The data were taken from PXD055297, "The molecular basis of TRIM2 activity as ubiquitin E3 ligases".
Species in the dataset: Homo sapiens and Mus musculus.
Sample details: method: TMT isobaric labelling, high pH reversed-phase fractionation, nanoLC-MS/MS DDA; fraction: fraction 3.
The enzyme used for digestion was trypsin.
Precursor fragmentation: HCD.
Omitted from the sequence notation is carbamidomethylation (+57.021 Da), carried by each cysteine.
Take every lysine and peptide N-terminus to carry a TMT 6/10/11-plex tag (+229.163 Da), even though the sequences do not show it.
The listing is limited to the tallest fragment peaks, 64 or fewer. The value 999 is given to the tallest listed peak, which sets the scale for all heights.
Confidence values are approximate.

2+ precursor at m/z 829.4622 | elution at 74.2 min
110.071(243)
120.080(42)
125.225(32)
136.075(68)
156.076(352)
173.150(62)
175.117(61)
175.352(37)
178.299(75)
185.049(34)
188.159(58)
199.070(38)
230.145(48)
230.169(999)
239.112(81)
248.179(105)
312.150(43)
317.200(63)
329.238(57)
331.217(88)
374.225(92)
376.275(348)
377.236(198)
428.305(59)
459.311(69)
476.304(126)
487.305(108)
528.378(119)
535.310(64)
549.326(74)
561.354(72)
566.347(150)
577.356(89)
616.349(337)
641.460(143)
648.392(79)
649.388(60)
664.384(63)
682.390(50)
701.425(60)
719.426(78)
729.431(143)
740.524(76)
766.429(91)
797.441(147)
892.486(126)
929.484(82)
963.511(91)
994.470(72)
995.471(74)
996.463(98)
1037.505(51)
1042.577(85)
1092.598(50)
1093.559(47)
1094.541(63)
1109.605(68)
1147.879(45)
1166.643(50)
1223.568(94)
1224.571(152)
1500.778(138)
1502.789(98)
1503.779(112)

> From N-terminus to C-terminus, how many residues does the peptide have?
Length: 10 residues.

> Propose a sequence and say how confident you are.
SGLELYAEW(kyn)K, probability 0.90

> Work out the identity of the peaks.
ion	m/z
tag ion	230.17
y1	376.28
b4	616.35
y2	566.35
b5	729.43
b6	892.49
b3	487.31
b2	374.23
y4	766.43
y6	1042.58
y5	929.48
y2-NH3	549.33
a3	459.31
imm. Y	136.08
b1	317.20

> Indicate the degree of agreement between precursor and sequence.
The error is -1.8 ppm relative to the theoretical m/z of 829.4637.